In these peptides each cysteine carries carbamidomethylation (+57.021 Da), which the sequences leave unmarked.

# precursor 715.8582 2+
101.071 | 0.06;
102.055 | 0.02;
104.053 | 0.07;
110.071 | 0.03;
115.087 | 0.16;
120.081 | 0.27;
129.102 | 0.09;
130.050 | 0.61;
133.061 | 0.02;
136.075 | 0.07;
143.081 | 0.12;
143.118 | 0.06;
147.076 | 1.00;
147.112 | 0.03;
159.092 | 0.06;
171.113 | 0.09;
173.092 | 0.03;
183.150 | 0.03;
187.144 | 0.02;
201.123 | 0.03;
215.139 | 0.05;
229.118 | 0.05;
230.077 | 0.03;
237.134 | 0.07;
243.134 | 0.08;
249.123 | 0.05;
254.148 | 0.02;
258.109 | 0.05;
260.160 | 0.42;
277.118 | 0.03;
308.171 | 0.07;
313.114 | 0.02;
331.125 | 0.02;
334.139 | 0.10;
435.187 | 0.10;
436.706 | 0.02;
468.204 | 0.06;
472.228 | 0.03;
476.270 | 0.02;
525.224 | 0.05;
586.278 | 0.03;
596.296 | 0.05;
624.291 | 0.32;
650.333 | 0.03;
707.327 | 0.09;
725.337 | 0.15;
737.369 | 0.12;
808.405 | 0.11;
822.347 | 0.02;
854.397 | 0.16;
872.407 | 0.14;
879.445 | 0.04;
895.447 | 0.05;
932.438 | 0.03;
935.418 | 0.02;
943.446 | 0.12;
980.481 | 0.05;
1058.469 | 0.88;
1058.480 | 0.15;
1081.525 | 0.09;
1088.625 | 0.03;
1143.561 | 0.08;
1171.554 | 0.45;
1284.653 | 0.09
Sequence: VHACGVTFADLLQ - almost certain, 99%
Modifications: only the fixed ones; Formula: C63H99N17O19S; Error: -0.4 ppm; Backbone bonds with an ion: 11 of 12; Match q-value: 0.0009; Source protein: Enoyl reductase (ER) domain-containing protein (NEMVEDRAFT_v1g86996, A7RMP3); Species: Nematostella vectensis; Neutral mass: 1429.702 Da; Peptide ends: one end was not made by the enzyme; Residues the ladder does not order: V1-H2
Peaks accounted for:
101.07 → imm(Q)
110.07 → imm(H)
120.08 → imm(F)
130.05 → y1-NH3
147.08 → y1
201.12 → int VT
229.12 → int DL
237.13 → b2
243.13 → y2-NH3
249.12 → int TF
260.16 → y2
308.17 → b3
334.14 → int FAD
435.19 → int TFAD
436.71 → b8++
468.20 → b4
472.23 → b9++
525.22 → b5
586.28 → b11++
596.30 → a6
624.29 → b6
707.33 → b7-H2O
725.34 → b7
854.40 → b8-H2O
872.41 → b8
943.45 → b9
1058.47 → b10
1143.56 → a11
1171.55 → b11

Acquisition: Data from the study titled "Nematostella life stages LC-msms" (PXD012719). Source species: Nematostella vectensis. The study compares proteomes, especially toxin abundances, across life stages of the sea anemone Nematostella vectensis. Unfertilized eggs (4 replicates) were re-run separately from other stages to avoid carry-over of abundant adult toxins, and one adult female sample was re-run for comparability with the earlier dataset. Peptides were generated by digestion with trypsin. Instrument used: Q Exactive. Note that fragments of known charge are reported as if singly charged.